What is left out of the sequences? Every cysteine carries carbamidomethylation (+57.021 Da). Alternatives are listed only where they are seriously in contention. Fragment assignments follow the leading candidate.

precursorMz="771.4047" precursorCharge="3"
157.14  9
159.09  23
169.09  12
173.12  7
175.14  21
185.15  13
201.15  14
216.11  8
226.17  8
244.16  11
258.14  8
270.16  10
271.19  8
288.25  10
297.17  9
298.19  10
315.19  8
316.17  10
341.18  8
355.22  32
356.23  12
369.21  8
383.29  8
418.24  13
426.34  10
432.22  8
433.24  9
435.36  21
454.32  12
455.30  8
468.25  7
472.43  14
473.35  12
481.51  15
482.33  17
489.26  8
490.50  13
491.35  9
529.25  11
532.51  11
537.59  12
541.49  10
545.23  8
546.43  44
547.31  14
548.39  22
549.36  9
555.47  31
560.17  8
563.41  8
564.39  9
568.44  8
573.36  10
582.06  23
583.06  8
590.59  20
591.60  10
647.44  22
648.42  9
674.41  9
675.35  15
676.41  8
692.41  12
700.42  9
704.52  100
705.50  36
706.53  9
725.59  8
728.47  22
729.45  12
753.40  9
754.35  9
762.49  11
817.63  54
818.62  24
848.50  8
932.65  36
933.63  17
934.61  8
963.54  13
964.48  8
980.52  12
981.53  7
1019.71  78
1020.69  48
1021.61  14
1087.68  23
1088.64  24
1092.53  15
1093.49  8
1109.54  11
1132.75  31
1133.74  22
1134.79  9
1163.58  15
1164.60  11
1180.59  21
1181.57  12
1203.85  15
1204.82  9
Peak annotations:
ion	m/z
y1 +R	175.14
y2 +L	288.25
y3 +F	435.36
y4 +L	548.39
y6 +GV	704.52
y7 +I	817.63
y8 +D	932.65
y9 +S	1019.71
y10 +L	1132.75
y11 +A	1203.85
b2 +QS	216.11
b5 +PHL	563.41
b6 +E	692.41
b9 +SSN	980.52
b10 +E	1109.54
b10^2	555.47
b11 +A	1180.59
b4-H2O	432.22
b4-NH3	433.24
b5-H2O	545.23
b6-H2O	674.41
b6-NH3	675.35
b8-H2O	848.50
y1-H2O or b3^2	157.14
b10-H2O^2 or b5-NH3	546.43
y5 or b12^2	647.44
y4 13C	549.36
b6-NH3 13C	676.41
y6 13C	705.50
y7 13C	818.62
y8 13C	933.63
b9 13C	981.53
y9 13C	1020.69
y10 13C	1133.74
b11 13C	1181.57
y11 13C	1204.82
Rank 1: QSPHLESSNEALSDIGVLFLR
Certainty: 99%
Modifications: none
Calculated monoisotopic mass: 2311.1808 Da
Precursor mass error: +4.9 ppm
Intensity explained: 52%
Cleavages seen: 14 of 20
From protein: Uncharacterized protein (Tb09.211.0080, Q38EF3)
Protein positions: 479-499
Protein's organism: Trypanosoma brucei
Precursor neutral mass: 2311.192 Da

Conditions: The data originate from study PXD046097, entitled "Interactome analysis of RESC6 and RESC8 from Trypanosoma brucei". Biological source: Trypanosoma brucei. Sample conditions: strain: procyclic form 29-13; material: mitochondrial extract; extract: streptavidin pulldown of biotinylated proteins; genotype: RESC6-TurboID, RESC14 RNAi. Peptides were generated by digestion with trypsin. Spectra from Orbitrap Fusion Lumos, fragmentation method HCD. Fragment tolerance: 0.5 m/z.